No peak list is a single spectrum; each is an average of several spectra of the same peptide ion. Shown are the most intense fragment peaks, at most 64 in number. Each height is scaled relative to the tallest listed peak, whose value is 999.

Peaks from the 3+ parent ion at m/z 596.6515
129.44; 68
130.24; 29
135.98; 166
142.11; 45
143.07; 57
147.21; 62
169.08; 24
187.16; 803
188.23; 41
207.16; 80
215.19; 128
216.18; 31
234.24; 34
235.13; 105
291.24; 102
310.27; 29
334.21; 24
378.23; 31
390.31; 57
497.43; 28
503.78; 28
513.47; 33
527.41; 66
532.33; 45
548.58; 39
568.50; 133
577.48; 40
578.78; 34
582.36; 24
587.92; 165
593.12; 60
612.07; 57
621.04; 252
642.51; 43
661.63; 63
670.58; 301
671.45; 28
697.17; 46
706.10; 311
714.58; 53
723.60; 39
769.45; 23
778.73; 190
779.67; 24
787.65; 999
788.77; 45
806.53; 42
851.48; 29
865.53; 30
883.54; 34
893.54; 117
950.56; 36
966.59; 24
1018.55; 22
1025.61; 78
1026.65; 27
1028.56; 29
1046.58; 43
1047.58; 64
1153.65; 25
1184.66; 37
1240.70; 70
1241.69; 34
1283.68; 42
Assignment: TIYAVSQGGIRDHVGSK - secure, 99%
Cleavages seen: 12 of 16
Labelled peaks:
m/z 135.98: imm Y
m/z 147.21: y1
m/z 187.16: a2
m/z 215.19: b2
m/z 234.24: y2
m/z 291.24: y3
m/z 378.23: b3
m/z 390.31: y4
m/z 513.47: y10(2+)
m/z 527.41: y5
m/z 568.50: y11-18(2+)
m/z 577.48: y11(2+)
m/z 621.04: y12(2+)
m/z 642.51: y6
m/z 670.58: y13(2+)
m/z 706.10: y14(2+)
m/z 787.65: y15(2+)
m/z 893.54: y8-18
m/z 950.56: y9-18
m/z 1025.61: y10
m/z 1026.65: y10+i
m/z 1153.65: y11
m/z 1240.70: y12
m/z 1241.69: y12+i

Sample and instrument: Sampled organism(s): Zea mays. Fragmentation was carried out by HCD. Fragment m/z values are accurate only to about 0.5.